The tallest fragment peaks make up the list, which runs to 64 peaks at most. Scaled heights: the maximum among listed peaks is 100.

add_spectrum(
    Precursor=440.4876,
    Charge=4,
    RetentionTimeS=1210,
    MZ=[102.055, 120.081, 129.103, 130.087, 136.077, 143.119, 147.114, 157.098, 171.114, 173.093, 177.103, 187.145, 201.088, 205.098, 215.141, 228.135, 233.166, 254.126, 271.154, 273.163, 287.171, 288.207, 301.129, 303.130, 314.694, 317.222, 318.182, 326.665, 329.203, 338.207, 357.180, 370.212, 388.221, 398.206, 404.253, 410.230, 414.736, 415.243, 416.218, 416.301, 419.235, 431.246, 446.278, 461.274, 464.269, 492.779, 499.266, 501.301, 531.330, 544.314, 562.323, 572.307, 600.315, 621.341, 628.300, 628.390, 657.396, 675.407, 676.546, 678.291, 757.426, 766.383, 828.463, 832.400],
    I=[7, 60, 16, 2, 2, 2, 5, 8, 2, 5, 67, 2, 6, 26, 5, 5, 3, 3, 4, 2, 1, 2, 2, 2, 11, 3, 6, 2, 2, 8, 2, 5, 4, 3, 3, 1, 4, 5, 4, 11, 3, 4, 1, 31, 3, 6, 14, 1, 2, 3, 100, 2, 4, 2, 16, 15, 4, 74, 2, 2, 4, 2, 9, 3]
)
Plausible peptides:
#1 NRIDEFGVAEPDIRK [very high, 99%]
Modified residues: none; Chemical formula: C76H123N23O25; Theoretical neutral mass: 1757.9060 Da; Cleavages seen: 11 of 14; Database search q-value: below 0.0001
Peak annotations:
mz,ion
102.055,imm E
120.081,imm F
129.103,y1-H2O
130.087,y1-NH3
136.077,b2++
147.114,y1
228.135,internal GVA
254.126,b2-NH3
271.154,b2
314.694,y5++
357.180,internal GVAE
370.212,y6-H2O++
414.736,y7++
416.301,y3
464.269,y8++
492.779,y9++
499.266,b4
531.330,y4
600.315,a5
628.300,b5
628.390,y5
757.426,y6
828.463,y7
832.400,b7
Looks chimeric with: GFITGSGLK, 2+, precursor 440.25. Ions: b2 205.098, y3 317.222, b3 318.182, y4 404.253, b4 419.235, y5 461.274, y6 562.323, y7 675.407

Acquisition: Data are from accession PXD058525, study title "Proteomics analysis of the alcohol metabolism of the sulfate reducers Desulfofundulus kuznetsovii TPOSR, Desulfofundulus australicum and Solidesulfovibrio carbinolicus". Recorded for this sample: material: cells; genotype: wild type; treatment: electron donor: ethanol; dose: 20 mM; medium: sulfate basal medium with cobalt and vitamin B12; time: mid-exponential phase. Enzyme: trypsin. The measurements used Orbitrap Exploris 480 as the mass spectrometer and HCD for fragmentation.